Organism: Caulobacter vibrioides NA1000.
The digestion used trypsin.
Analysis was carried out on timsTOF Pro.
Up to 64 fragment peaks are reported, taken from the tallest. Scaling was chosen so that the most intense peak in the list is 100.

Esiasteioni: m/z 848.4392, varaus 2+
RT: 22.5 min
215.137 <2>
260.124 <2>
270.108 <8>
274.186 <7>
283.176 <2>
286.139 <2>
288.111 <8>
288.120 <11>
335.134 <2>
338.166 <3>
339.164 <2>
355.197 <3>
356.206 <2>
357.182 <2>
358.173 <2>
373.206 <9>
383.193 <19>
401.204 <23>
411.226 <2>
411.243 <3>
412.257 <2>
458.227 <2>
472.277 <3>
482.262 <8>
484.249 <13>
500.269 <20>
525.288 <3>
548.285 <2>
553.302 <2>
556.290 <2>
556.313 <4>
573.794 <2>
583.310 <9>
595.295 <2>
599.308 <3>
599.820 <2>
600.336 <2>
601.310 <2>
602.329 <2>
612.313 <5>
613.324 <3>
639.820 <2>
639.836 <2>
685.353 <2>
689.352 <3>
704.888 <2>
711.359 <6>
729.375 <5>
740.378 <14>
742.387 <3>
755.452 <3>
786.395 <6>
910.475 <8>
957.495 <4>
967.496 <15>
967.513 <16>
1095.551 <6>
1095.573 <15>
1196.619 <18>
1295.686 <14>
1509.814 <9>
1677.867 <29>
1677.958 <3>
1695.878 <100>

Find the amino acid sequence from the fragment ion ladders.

The precursor is at m/z 848.4392, its charge is 2+, and its neutral mass is 1694.864 Da.

Here is the y series, read from the C-terminus and starting from water plus a proton (19.018):
y2 274.186: +255.168 = a gap that could be R + V
y3 411.243: +137.057 = H
y4 525.288: +114.045 = N
y5 612.313: +87.025 = S
y6 740.378: +128.065 = Q
y8 910.475: +170.097 = a gap that could be A + V, or G + L/I
y9 967.513: +57.038 = G
y10 1095.573: +128.060 = Q
y11 1196.619: +101.046 = T
y12 1295.686: +99.067 = V
y14 1509.814: +214.128 = a gap that could be L/I + T
Delta mass, final y ion to intact peptide (MH+): 186.06 = a gap that could be A + D, or E + G

The b series goes from the N-terminus, and its starting value is a proton (1.007):
b? 288.120: +287.113 = a gap that could be T + W
b? 401.204: +113.084 = L/I
b? 500.269: +99.065 = V
b? 601.310: +101.041 = T
b? 729.375: +128.065 = Q
b? 786.395: +57.020 = G

The complement of y 1509.814 lies 101.06 from b 288.120: T

Combined: <186.06>TLVTQG<170.097>QSNH<255.168>. These steps give only the mass of each gap. Each L may be isoleucine.

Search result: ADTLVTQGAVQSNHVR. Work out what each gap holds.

AD weighs 186.064, for the gap of 186.06.
AV weighs 170.106, for the gap of 170.097.
VR weighs 255.170, for the gap of 255.168.
The whole peptide comes to 1694.870 Da, against 1694.864 measured.

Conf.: 99%
Peak annotations:
  215.137 int(TL)
  260.124 a(3)
  270.108 b(3)-H2O
  274.186 y(2)
  288.120 b(3)
  358.173 int(TQGA)
  373.206 a(4)
  383.193 b(4)-H2O
  401.204 b(4)
  411.243 y(3)
  472.277 a(5)
  482.262 b(5)-H2O
  484.249 y(9) 2+
  500.269 b(5)
  525.288 y(4)
  548.285 y(10) 2+
  583.310 b(6)-H2O
  595.295 y(5)-NH3
  601.310 b(6)
  612.313 y(5)
  639.836 y(12)-NH3 2+
  704.888 y(13) 2+
  711.359 b(7)-H2O
  729.375 b(7)
  740.378 y(6)
  786.395 b(8)
  910.475 y(8)
  967.513 y(9)
  1095.573 y(10)
  1196.619 y(11)
  1295.686 y(12)
  1509.814 y(14)
  1695.878 precursor